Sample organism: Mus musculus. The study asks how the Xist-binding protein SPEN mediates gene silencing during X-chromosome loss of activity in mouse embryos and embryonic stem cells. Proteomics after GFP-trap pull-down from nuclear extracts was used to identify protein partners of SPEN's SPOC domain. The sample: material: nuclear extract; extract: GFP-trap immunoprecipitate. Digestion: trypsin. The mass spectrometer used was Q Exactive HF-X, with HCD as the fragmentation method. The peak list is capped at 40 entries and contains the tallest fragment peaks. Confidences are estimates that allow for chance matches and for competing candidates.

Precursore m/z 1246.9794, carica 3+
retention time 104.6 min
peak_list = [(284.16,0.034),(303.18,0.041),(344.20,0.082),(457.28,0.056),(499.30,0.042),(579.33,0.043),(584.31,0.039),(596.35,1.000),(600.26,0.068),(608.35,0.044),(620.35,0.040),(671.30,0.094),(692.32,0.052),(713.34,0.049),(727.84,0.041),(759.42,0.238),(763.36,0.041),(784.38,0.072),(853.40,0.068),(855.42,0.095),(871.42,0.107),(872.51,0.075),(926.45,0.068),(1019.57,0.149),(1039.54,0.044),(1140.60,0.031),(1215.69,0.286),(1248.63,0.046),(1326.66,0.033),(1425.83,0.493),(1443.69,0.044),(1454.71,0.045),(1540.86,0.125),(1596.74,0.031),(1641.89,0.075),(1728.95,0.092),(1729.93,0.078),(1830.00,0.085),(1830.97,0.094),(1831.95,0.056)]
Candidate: TVPVSSNDAPSGTLQEAAALTSTDPLPVFLYPPVQR
P(correct): 90%
Modifications: none
Molecular formula: C167H264N42O55
Precursor mass error: +0.3 ppm
Protein match: Pogo transposable element with ZNF domain (Pogz, Q8BZH4)
Location: 696-731
Organism: Mus musculus
Order not fixed by the main ion series: T1-A9, P10-L14, E16-L20, P25-L26, P27-V28, P33-V34, Q35-R36
Peaks accounted for: 284.16 = int. PVS | 303.18 = y2 | 344.20 = int. PVF | 457.28 = int. LPVF | 499.30 = y4 | 579.33 = y5-NH3 | 584.31 = int. PSGTLQ | 596.35 = y5 | 600.26 = int. PVSSND | 608.35 = y10++ | 620.35 = int. PVFLY | 759.42 = y6 | 853.40 = b9-H2O | 871.42 = b9 | 872.51 = y7 | 1019.57 = y8 | 1215.69 = y10 | 1326.66 = b14 | 1425.83 = y12 | 1454.71 = b15 | 1540.86 = y13 | 1641.89 = y14 | 1728.95 = y15 | 1830.00 = y16